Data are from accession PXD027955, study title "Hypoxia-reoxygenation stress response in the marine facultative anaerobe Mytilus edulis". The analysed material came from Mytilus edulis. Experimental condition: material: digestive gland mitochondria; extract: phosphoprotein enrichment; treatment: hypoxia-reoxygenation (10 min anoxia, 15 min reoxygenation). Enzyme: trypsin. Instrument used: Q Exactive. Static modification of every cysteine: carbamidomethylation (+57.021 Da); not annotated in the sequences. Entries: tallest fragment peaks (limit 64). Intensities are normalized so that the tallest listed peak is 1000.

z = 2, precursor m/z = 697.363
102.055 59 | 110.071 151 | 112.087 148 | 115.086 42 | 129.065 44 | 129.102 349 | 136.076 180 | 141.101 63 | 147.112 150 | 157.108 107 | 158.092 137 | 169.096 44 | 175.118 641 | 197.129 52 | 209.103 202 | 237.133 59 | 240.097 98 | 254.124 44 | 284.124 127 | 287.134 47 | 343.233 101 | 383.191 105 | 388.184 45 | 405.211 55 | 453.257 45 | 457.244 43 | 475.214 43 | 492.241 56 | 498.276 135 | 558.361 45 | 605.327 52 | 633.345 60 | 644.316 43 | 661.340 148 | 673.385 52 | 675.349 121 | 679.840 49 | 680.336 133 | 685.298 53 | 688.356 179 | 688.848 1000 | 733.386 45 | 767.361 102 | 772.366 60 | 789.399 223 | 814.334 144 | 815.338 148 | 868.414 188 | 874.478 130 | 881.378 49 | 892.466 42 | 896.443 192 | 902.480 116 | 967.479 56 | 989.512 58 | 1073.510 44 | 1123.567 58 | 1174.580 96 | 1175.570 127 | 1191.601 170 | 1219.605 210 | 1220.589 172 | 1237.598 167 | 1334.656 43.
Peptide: RNNLYQLSTER - almost certain
Modified residues: none; Formula: C58H96N20O20; Theoretical neutral mass: 1392.7110 Da; From protein: SPTA (MEDL_68691, A0A8S3VPY6); Protein's organism: Mytilus edulis; Observed mass: 1392.711 Da
Fragment assignments: 102.055: immonium E, 112.087: immonium R-NH3, 136.076: immonium Y, 157.108: y1-H2O, 158.092: y1-NH3, 175.118: y1, 254.124: b2-NH3, 287.134: y2-NH3, 388.184: y3-NH3, 405.211: y3, 475.214: y4-NH3, 492.241: y4, 498.276: b4, 605.327: y5, 633.345: a5, 644.316: b5-NH3, 661.340: b5, 688.356: precursor-H2O^2, 688.848: precursor-NH3^2, 733.386: y6, 772.366: b6-NH3, 789.399: b6, 896.443: y7, 902.480: b7, 989.512: b8, 1123.567: y9, 1191.601: a10, 1219.605: b10, 1220.589: y10-NH3, 1237.598: y10